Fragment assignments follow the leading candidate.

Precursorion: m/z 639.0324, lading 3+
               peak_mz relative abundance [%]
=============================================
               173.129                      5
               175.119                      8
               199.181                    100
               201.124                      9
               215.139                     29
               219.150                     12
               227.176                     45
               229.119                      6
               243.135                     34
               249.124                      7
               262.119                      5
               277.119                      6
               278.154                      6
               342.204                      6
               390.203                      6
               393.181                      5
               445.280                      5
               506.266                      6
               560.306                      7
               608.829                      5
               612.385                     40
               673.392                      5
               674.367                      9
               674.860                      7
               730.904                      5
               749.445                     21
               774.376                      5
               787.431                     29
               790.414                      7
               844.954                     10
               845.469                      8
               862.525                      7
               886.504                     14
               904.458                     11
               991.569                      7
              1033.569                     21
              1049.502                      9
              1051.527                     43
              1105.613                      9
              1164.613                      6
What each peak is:
  175.119 y1+
  199.181 a2+
  201.124 int(LD-CO)
  215.139 int(EI-CO)
  227.176 b2+
  229.119 int(LD)
  243.135 int(EI)
  342.204 int(LLD)
  608.829 y10-NH3++
  612.385 y5+
  674.367 y11++
  730.904 y12++
  749.445 y6+
  844.954 y14++
  862.525 y7+
  991.569 y8+
  1105.613 y9+
Best match: ILLDLNQNEIHPNILR
Conf.: 99%
PTMs: none
Chemical formula: C85H143N25O25
Intensity explained: 60%
Bond coverage: 9 of 15
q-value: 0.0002
Stretches of unproven order: L3-D4, N6-Q7, P12-L15
Likely co-fragmented peptide: IIFNNGLIDMK, charge 2, m/z 639.35; its peaks: y2+ 278.154, y3+ 393.181, y4+ 506.266, y7+ 790.414, y8+ 904.458, y9+ 1051.527, y10+ 1164.613

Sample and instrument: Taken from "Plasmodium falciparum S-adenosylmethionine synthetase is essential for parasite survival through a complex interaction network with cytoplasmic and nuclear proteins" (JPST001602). Recorded for this sample: organism: Plasmodium falciparum; strain: NF54; extract: streptavidin pull-down of biotinylated proteins; method: nanoLC-MS/MS Orbitrap Exploris 480 DDA positive mode. Digested with trypsin. The peptide ions were fragmented by HCD.